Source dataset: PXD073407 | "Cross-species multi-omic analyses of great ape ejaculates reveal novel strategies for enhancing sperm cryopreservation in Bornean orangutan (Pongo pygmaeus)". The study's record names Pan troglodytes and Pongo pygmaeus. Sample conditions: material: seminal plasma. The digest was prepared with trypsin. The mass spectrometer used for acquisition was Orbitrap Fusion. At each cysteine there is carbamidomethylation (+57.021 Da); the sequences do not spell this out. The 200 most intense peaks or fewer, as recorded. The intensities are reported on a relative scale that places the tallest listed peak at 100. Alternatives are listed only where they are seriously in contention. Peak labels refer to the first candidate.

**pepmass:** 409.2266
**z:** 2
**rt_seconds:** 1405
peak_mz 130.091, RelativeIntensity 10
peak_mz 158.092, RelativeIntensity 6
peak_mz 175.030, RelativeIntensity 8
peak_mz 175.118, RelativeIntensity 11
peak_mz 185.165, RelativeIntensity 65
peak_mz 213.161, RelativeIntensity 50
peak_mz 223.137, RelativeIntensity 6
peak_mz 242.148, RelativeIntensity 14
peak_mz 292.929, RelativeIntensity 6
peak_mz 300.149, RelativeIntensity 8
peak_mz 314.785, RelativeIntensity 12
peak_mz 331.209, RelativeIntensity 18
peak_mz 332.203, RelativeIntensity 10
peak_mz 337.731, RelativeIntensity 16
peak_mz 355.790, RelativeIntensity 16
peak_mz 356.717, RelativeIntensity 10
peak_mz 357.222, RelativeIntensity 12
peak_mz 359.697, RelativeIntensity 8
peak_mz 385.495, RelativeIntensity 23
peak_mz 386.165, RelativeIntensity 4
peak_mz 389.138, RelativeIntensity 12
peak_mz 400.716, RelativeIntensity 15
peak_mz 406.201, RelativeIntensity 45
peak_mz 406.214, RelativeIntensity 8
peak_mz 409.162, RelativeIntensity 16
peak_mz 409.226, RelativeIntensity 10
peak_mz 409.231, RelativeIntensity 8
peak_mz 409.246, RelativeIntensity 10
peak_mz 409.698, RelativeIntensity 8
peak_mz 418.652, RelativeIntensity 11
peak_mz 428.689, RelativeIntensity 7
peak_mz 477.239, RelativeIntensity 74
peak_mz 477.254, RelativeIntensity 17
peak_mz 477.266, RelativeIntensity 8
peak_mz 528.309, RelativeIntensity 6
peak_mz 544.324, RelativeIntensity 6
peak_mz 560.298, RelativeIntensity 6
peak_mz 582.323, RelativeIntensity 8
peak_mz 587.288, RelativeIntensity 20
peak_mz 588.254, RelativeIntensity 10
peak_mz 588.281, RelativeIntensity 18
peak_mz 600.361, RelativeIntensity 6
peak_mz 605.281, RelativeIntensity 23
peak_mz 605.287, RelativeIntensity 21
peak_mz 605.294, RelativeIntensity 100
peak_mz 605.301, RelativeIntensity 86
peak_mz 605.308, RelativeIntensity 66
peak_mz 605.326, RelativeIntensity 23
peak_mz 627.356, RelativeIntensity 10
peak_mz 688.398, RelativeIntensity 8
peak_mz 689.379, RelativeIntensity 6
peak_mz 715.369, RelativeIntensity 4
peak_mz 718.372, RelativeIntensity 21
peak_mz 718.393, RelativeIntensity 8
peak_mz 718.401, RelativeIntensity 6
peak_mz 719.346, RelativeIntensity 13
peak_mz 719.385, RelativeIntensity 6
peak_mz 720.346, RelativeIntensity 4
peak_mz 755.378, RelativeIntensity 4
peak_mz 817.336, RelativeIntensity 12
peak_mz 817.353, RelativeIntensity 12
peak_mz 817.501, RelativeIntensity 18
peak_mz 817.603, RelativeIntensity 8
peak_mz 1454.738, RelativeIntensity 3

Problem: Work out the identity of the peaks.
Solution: 175.12 -> y_1, 406.20 -> y_4, 477.24 -> y_5, 605.30 -> y_6, 718.39 -> y_7, 359.70 -> y_7(2+), 213.16 -> b_2, 158.09 -> y_1-NH3, 587.29 -> y_6-H2O, 588.28 -> y_6-NH3, 185.17 -> a_2, 400.72 -> precursor-NH3(2+), 409.23 -> precursor(2+)

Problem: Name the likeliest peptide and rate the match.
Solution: VLQAGSSR (0.99)